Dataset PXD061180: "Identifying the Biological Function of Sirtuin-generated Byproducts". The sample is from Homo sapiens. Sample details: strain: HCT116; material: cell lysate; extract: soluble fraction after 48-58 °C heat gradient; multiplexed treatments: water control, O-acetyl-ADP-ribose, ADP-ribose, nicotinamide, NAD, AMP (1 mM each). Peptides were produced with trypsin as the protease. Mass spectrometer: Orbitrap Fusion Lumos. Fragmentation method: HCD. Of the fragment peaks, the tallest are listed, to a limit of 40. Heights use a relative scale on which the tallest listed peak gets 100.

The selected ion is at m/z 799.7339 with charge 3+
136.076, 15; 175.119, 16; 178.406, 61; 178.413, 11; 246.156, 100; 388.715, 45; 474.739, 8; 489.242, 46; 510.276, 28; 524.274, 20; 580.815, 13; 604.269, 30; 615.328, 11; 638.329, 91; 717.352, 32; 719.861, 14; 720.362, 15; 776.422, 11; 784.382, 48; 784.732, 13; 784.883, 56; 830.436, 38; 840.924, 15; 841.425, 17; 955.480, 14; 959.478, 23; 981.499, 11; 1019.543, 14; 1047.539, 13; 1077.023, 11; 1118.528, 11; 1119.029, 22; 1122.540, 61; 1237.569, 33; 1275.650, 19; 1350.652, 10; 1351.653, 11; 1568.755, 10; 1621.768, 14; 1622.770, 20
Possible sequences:
* (tmtpro)-RAEDGS(fo)VIDYELIDQDAR (prob. 0.90)
Modified residues: a TMTpro tag on the N-terminus and formylation on S6 | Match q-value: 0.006 | From protein: Annexin A2 (ANXA2, P07355) | Order not fixed by the main ion series: R1-D4, G5-S6, Q15-D16
Annotation: immonium Y = 136.076 | y1 = 175.119 | y2 = 246.156 | b4²⁺ = 388.715 | b6²⁺ = 474.739 | y4 = 489.242 | b7²⁺ = 524.274 | b8²⁺ = 580.815 | y5 = 604.269 | b9²⁺ = 638.329 | y6 = 717.352 | b10²⁺ = 719.861 | b10²⁺ isotope = 720.362 | b4 = 776.422 | b11²⁺ = 784.382 | b11²⁺ isotope = 784.883 | y7 = 830.436 | b12²⁺ = 840.924 | b12²⁺ isotope = 841.425 | y8 = 959.478 | a7 = 1019.543 | b7 = 1047.539 | y9 = 1122.540 | y10 = 1237.569 | b9 = 1275.650 | y11 = 1350.652 | y11 isotope = 1351.653 | y14 = 1621.768 | y14 isotope = 1622.770